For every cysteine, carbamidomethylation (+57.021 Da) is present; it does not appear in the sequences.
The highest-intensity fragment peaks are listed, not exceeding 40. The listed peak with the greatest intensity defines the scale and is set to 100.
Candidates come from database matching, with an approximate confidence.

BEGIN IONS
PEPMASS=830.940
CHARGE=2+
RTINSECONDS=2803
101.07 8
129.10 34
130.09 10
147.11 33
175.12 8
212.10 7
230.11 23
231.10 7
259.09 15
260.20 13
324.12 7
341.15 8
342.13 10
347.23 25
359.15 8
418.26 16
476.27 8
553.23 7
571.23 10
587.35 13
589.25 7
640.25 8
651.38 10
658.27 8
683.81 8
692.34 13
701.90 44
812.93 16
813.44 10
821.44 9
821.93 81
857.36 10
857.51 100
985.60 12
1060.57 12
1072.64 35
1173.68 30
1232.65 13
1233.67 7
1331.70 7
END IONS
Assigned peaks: Q immonium (101.07), y1-H2O+ (129.10), y1-NH3+ (130.09), y1+ (147.11), int TQ-H2O (212.10), int TQ (230.11), a2+ (231.10), b2+ (259.09), y2+ (260.20), int ETQ-H2O (341.15), b3-H2O+ (342.13), y3+ (347.23), int ETQ (359.15), y4+ (418.26), b5-H2O+ (571.23), y12++ (587.35), b5+ (589.25), b6-H2O+ (658.27), b14-H2O++ (692.34), y14++ (701.90), precursor-H2O++ (821.93), y9+ (857.51), y10+ (985.60), y11+ (1072.64), y12+ (1173.68)
Candidates: {"EETQTSKPSAALASLK": 0.99}
Chemical formula: C70H121N19O27; Share of listed intensity explained: 80%; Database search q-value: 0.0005; Neutral mass: 1659.865 Da; Order not fixed by the main ion series: T3-Q4, P8-L12

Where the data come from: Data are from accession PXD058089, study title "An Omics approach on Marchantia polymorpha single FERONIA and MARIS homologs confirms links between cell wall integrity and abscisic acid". Material from Marchantia polymorpha was analysed. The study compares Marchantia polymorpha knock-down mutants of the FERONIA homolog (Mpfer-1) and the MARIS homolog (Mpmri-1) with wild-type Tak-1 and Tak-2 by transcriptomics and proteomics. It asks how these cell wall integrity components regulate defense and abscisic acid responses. Experimental condition: run type: fraction series; material: thallus with rhizoids; pooled conditions: Tak-1, Tak-2, Mpfer-1, Mpmri-1; extract: strong cation exchange fractionation; fraction: SCX fraction 6. Digestion was done with trypsin. Data were collected with HCD fragmentation on Q Exactive Plus.